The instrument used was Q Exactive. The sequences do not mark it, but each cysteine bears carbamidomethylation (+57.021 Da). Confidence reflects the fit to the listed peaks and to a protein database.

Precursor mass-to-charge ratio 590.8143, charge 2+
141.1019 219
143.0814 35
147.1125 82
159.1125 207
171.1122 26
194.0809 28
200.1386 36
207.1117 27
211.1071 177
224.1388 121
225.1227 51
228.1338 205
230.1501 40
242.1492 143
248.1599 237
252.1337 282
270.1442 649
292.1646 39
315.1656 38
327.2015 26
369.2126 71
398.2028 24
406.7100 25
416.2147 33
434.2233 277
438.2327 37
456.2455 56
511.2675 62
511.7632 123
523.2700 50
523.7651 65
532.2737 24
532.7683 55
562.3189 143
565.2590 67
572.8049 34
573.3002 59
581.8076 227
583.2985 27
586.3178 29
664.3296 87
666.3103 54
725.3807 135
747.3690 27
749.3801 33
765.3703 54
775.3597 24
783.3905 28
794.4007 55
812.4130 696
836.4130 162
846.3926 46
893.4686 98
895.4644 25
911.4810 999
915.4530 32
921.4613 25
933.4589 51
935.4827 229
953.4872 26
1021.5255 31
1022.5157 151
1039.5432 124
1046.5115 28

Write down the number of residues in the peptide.
10 residues long.

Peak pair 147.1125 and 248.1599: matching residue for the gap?
Observed difference: 101.0474. Matching residue: threonine (T). Residue mass: 101.0477.

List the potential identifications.
[Acetyl]-VQVSYKGETK
Reliability: 99%

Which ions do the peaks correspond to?
y1+ at 147.11, int QV-CO at 200.14, int QV at 228.13, y2-H2O+ at 230.15, a2+ at 242.15, y2+ at 248.16, b2-H2O+ at 252.13, b2+ at 270.14, int YK at 292.16, int QVS at 315.17, b3+ at 369.21, y7++ at 406.71, y4-H2O+ at 416.21, y4+ at 434.22, b4-H2O+ at 438.23, b4+ at 456.25, y9-H2O++ at 511.27, y9-NH3++ at 511.76, y5+ at 562.32, prec-H2O++ at 581.81, y6+ at 725.38, y7-H2O+ at 794.40, y7+ at 812.41, y8-H2O+ at 893.47, y8+ at 911.48, b8-H2O+ at 915.45, b8+ at 933.46, y9-H2O+ at 1021.53, y9-NH3+ at 1022.52, y9+ at 1039.54

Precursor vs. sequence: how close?
The calculated value is m/z 590.8141, and the resulting error is +0.4 ppm.

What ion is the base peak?
m/z 911.4810: y8+, the last 8 residues (VSYKGETK), charge 1+.